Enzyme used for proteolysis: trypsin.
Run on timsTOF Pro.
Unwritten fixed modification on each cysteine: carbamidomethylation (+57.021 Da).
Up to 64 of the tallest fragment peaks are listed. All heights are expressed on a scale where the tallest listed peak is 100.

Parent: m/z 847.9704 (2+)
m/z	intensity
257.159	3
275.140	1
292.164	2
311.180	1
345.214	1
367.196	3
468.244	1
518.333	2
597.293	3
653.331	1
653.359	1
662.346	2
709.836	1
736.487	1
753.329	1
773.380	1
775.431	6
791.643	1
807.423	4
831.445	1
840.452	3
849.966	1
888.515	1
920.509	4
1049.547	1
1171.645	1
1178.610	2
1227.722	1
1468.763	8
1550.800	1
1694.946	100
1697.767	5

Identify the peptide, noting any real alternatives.
LIYKQELPLETGYK (confidence 0.99)

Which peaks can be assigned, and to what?
y3 = 367.196; y4 = 468.244; y5 = 597.293; y7 = 807.423; y8 = 920.509; y9 = 1049.547; y11(2+) = 653.359; y12 = 1468.763; b4 = 518.333; b6 = 775.431; b7 = 888.515; y2-18 = 292.164

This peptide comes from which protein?
SusC/RagA family TonB-linked outer membrane protein (BKM63_20805, A0A1J7C2A0), residues 737 to 750; number of other genes with the same peptide: 1.